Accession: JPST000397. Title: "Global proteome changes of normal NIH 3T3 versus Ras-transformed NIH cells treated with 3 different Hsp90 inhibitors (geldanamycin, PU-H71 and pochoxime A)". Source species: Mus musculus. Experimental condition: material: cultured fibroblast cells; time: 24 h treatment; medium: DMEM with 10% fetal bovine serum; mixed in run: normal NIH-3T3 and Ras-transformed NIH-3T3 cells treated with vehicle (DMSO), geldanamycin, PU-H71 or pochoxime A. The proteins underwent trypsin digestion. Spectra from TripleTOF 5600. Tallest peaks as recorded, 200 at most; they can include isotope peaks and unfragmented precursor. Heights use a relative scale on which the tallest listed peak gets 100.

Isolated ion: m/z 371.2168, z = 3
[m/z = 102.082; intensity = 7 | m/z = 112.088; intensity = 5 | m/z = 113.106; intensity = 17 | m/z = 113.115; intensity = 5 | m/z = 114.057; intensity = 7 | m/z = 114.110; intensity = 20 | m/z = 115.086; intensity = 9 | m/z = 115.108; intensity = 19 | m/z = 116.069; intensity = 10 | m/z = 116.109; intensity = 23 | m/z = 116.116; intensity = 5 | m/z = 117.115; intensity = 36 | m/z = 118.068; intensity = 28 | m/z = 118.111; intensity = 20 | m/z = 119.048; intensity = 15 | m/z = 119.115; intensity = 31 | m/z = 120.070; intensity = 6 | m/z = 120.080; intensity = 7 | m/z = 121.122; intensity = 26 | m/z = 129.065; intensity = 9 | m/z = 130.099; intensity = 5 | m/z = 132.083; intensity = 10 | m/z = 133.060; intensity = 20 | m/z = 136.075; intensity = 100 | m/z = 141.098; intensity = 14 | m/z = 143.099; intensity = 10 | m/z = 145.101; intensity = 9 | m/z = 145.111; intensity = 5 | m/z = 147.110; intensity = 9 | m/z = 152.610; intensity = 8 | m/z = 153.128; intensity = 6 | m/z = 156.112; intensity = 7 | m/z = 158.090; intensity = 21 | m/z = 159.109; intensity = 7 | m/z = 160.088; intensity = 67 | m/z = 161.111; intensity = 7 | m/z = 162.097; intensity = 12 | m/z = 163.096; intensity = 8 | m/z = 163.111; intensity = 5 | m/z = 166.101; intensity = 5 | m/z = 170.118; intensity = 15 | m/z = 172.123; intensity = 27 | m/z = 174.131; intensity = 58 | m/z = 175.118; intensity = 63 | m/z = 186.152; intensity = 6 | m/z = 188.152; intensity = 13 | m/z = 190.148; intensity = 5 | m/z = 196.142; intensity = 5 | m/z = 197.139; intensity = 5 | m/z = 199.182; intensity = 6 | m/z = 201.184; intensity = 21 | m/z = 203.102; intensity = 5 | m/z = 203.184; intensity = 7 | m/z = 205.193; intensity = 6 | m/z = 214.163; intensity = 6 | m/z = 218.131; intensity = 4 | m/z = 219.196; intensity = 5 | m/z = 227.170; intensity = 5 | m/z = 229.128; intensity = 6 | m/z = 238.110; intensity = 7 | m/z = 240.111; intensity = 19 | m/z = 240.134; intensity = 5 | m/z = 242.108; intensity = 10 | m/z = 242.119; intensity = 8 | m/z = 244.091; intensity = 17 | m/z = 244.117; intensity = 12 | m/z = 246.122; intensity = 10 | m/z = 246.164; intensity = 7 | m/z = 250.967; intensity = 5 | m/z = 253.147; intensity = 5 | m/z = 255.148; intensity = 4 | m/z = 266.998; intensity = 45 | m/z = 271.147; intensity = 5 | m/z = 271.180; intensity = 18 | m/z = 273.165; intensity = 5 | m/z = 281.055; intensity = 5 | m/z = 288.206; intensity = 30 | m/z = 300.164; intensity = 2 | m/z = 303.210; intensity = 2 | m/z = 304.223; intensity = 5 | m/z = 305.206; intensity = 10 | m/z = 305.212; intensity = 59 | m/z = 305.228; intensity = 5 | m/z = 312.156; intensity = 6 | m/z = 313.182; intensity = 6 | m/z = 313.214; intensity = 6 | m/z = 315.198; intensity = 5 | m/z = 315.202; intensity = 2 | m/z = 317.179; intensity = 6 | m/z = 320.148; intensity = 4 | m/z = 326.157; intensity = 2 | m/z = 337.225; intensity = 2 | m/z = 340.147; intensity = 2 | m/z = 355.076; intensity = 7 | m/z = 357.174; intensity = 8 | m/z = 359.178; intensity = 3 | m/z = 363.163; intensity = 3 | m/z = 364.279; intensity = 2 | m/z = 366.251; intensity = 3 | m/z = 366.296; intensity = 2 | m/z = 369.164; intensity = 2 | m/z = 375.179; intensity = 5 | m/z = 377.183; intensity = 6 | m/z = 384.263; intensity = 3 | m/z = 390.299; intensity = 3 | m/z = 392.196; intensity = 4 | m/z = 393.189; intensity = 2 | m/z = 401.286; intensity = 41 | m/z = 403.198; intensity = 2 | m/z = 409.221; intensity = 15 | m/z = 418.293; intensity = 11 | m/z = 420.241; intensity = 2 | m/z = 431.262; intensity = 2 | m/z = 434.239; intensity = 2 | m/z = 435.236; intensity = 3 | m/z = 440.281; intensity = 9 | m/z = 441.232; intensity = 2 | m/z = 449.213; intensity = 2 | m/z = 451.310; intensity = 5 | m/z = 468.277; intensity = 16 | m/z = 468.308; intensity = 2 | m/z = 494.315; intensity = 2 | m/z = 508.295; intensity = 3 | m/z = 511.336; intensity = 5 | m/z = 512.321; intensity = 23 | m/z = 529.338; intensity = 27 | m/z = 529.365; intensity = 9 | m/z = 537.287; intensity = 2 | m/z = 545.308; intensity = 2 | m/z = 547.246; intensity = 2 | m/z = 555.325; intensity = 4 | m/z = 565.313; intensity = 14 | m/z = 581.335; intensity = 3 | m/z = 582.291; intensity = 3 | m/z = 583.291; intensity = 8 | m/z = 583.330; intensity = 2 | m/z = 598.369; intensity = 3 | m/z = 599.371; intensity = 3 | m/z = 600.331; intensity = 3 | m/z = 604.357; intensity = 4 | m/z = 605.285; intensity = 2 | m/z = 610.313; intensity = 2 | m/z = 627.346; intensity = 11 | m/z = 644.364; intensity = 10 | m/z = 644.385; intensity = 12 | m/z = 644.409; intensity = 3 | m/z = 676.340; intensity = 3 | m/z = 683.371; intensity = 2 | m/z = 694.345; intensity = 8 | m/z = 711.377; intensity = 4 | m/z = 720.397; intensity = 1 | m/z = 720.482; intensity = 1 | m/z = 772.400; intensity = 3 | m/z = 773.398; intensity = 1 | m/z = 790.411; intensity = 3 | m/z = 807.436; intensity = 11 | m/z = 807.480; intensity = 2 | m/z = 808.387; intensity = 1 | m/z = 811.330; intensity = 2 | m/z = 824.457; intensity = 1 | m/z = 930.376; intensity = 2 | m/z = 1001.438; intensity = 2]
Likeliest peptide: (+304.21)-IEGVYAR - strong
Modifications: an iTRAQ 8-plex tag on the N-terminus
Formula: C43[13C]7H82N13[15N]O14
Calculated monoisotopic mass: 1110.6340 Da
Error: -4.9 ppm
Share of listed intensity explained: 31%
Cleavages seen: 5 of 6
Protein's organism: Mus musculus
Measured neutral mass: 1110.629 Da
Ion assignments: 175.12 (y1); 409.22 (y3); 565.31 (y5); 694.35 (y6); 418.29 (b1); 604.36 (b3); 158.09 (y1-NH3); 229.13 (y2-NH3); 392.20 (y3-NH3); 676.34 (y6-H2O); 390.30 (a1); 136.08 (imm. Y); 305.21 (whole tag); 113.11 (tag reporter); 113.12 (tag reporter); 114.11 (tag reporter); 115.11 (tag reporter); 116.11 (tag reporter); 116.12 (tag reporter); 117.12 (tag reporter); 118.11 (tag reporter); 119.12 (tag reporter); 121.12 (tag reporter)